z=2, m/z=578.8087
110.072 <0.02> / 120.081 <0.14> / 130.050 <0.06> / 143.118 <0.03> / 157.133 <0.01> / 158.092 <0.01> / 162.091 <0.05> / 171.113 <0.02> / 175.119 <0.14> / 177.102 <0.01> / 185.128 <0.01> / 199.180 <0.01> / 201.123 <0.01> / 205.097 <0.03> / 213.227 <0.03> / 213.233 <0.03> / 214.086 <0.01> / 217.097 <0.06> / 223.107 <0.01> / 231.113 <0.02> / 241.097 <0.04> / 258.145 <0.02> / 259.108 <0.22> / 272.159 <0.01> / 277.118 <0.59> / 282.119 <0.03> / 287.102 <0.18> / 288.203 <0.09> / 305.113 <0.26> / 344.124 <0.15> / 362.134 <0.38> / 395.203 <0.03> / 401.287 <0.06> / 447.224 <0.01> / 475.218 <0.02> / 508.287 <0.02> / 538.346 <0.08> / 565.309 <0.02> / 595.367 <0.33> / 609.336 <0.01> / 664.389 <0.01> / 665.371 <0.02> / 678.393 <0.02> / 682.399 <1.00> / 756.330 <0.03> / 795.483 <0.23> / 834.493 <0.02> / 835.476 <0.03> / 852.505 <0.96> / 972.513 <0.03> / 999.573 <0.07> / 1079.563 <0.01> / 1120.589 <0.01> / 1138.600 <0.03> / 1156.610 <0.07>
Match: (ac)-DFGLSGHILR (strong, 85%)
Calculated monoisotopic mass: 1155.6037 Da
Precursor error: -0.7 ppm
Intensity explained: 89%
Bonds covered: 9 of 9
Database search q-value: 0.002
Measured neutral mass: 1155.603 Da
Annotation: 175.12 [y(1)+], 288.20 [y(2)+], 401.29 [y(3)+], 538.35 [y(4)+], 595.37 [y(5)+], 682.40 [y(6)+], 795.48 [y(7)+], 852.51 [y(8)+], 999.57 [y(9)+], 305.11 [b(2)+], 362.13 [b(3)+], 475.22 [b(4)+], 756.33 [b(7)+], 158.09 [y(1)-NH3+], 664.39 [y(6)-H2O+], 665.37 [y(6)-NH3+], 834.49 [y(8)-H2O+], 835.48 [y(8)-NH3+], 287.10 [b(2)-H2O+], 344.12 [b(3)-H2O+], 130.05 [a(1)+], 277.12 [a(2)+], 447.22 [a(4)+], 1156.61 [parent+], 143.12 [int(GL-CO)], 171.11 [int(GL)], 177.10 [int(FG-CO)], 201.12 [int(LS)], 205.10 [int(FG)], 258.15 [int(GLS)], 282.12 [int(SGH)], 395.20 [int(LSGH)], 110.07 [imm H], 120.08 [imm F]

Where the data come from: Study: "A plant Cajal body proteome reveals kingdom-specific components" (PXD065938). The sample originates from Nicotiana benthamiana. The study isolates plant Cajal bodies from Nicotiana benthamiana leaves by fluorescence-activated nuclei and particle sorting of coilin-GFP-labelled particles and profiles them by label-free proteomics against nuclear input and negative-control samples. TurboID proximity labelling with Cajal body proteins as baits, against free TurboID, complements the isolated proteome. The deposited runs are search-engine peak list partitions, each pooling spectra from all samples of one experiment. Experimental condition: material: leaf; extract: streptavidin-enriched biotinylated proteins; treatment: biotin labelling; method: Q Exactive HF, top7; pooled peak list. Proteins were cut into peptides with trypsin. These are deconvoluted peaks, so an ion of higher charge, the precursor included, can appear at its 1+ m/z.